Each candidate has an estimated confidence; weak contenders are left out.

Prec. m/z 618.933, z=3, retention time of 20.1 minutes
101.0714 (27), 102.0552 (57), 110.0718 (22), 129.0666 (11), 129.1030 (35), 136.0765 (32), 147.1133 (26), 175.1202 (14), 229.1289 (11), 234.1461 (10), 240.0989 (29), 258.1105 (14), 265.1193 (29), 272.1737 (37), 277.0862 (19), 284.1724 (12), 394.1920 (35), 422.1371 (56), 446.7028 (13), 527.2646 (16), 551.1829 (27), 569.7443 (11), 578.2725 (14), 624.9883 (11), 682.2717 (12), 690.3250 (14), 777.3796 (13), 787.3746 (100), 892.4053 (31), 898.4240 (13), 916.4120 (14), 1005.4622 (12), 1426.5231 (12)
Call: EYM[+15.9949]EIEQEPYNEHK
Conf.: 99%
Lower-ranked matches: -
Modifications: oxidation on M3 | Share of listed intensity explained: 73% | Protein's organism: Saccharomyces cerevisiae | Stretches of unproven order: E1-I5, E6-Q7, N11-E12
Fragment ions:
101.0714 27 immonium Q
102.0552 57 a1
110.0718 22 immonium H
129.0666 11 ?
129.1030 35 y1-H2O
136.0765 32 immonium Y
147.1133 26 y1
175.1202 14 ?
229.1289 11 ?
234.1461 10 ?
240.0989 29 int. EQ-H2O
258.1105 14 int. EQ
265.1193 29 a2
272.1737 37 ?
277.0862 19 int. M[+15.9949]E
284.1724 12 y2
394.1920 35 y6++
422.1371 56 b3-H2O
446.7028 13 ?
527.2646 16 y4
551.1829 27 b4-H2O
569.7443 11 ?
578.2725 14 ?
624.9883 11 ?
682.2717 12 b5
690.3250 14 y5
777.3796 13 ?
787.3746 100 y6
892.4053 31 ?
898.4240 13 ?
916.4120 14 y7
1005.4622 12 ?
1426.5231 12 ?

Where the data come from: The sample under study is from Saccharomyces cerevisiae. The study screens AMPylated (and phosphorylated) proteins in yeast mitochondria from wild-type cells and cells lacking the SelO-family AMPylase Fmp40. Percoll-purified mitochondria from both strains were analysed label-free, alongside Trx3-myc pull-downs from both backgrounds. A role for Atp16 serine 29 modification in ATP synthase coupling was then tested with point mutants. The sample: material: mitochondria; method: Orbitrap Exploris 480, DDA positive mode. Proteolysis was carried out with trypsin.